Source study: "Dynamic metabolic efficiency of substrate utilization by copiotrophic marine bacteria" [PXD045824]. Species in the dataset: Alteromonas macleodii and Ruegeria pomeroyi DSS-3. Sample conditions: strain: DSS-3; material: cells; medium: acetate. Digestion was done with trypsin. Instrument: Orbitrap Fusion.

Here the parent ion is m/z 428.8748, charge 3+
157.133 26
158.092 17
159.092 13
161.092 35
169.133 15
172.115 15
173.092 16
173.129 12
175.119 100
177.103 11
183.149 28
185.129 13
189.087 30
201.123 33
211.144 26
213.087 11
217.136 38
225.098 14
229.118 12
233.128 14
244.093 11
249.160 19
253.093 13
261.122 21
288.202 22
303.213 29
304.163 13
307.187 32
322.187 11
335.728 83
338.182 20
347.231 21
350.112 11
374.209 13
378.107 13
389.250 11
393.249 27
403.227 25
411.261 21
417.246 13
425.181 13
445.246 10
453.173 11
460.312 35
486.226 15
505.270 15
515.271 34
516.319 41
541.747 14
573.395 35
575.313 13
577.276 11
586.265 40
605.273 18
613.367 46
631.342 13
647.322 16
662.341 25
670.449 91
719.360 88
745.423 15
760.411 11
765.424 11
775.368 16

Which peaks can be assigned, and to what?
y1	175.119
y6	719.360
y10^2	586.265
y4	515.271
a2	157.133
y5	662.341
b6-H2O	605.273
y1-NH3	158.092
y8^2	486.226
y9-H2O^2	541.747
b2	185.129
Imm-W	159.092
internal-AEDH	453.173

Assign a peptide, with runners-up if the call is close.
1) IAEDHGFGPWR [secure, 99%]

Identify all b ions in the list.
b2.

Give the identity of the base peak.
The peak at m/z 175.119 belongs to y1, i.e. the last residue (R), charge 1+.

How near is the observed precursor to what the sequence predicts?
Calc. m/z 428.8755, error -1.7 ppm.